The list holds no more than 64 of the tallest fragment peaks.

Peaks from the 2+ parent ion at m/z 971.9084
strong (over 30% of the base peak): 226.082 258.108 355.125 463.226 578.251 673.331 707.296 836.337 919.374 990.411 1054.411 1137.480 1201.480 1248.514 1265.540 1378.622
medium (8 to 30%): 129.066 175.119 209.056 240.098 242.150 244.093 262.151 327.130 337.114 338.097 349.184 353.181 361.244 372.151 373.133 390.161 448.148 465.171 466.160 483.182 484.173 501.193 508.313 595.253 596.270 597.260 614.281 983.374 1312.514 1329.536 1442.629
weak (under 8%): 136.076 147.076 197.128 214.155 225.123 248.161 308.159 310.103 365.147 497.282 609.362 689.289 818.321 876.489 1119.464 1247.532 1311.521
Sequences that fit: {"ENEQLQFAM[+15.9949]EEDNSSR": "99%"}
Mods: oxidation on M9 | Molecular formula: C77H119N23O34S | Calculated monoisotopic mass: 1941.8010 Da | Precursor mass error: +0.6 ppm | Intensity explained: 73% | Bond coverage: 14 of 15 | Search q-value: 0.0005 | Measured neutral mass: 1941.802 Da
Interpreted peaks: 175.119 [y1], 262.151 [y2], 349.184 [y3], 463.226 [y4], 578.251 [y5], 707.296 [y6], 836.337 [y7], 983.374 [y8], 1054.411 [y9], 1201.480 [y10], 1329.536 [y11], 1442.629 [y12], 244.093 [b2], 373.133 [b3], 501.193 [b4], 614.281 [b5], 689.289 [y6-H2O], 818.321 [y7-H2O], 919.374 [y8-CH4SO], 990.411 [y9-CH4SO], 1137.480 [y10-CH4SO], 1265.540 [y11-CH4SO], 1311.521 [y11-H2O], 1312.514 [y11-NH3], 1378.622 [y12-CH4SO], 226.082 [b2-H2O], 355.125 [b3-H2O], 483.182 [b4-H2O], 596.270 [b5-H2O], 214.155 [internal QL-CO], 240.098 [internal EQ-H2O], 242.150 [internal QL], 258.108 [internal EQ], 372.151 [internal NEQ]

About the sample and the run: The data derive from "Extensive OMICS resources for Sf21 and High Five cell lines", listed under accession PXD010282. The study covers Spodoptera frugiperda and Trichoplusia ni. Experimental condition: strain: Sf21; material: cells; extract: tryptic peptides, high pH reversed-phase prefractionated; method: MaxQuant Andromeda peak list, HCD FTMS. The peptides result from digestion with trypsin. Fragment peaks have been charge-reduced to 1+ wherever their charge could be determined.